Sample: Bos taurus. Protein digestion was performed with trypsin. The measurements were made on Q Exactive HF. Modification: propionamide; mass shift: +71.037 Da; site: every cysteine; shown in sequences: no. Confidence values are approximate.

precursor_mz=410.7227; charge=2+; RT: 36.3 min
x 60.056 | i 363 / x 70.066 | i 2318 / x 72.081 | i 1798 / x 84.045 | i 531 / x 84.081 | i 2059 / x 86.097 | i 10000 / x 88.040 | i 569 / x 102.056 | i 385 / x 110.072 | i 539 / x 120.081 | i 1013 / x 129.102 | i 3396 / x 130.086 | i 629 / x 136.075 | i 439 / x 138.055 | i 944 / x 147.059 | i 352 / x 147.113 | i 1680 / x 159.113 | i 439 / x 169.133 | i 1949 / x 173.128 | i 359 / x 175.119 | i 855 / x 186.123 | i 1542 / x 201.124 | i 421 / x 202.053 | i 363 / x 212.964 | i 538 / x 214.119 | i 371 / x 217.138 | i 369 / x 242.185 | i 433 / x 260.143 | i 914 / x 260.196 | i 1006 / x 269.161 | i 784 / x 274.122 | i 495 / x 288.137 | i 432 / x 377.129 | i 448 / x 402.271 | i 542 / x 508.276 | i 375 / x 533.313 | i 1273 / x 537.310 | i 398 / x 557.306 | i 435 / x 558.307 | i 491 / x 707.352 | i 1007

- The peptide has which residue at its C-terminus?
  K, that is, lysine.

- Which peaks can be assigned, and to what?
  y1 +K = 147.11, y2 +L = 260.20, y4 +AA = 402.27, y5 +M = 533.31, y6 +C = 707.35, b2 +LC = 288.14, y1-H2O = 129.10, y1-NH3 = 130.09, y2-H2O = 242.19, a2 = 260.14, internal MAA = 274.12, internal CMA = 377.13, imm. K-NH3 = 84.08, imm. L/I = 86.10

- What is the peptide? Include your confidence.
  1. LCMAALK, 0.99

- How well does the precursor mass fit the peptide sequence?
  Taking 410.7246 as the calculated m/z, the error equals -4.7 ppm.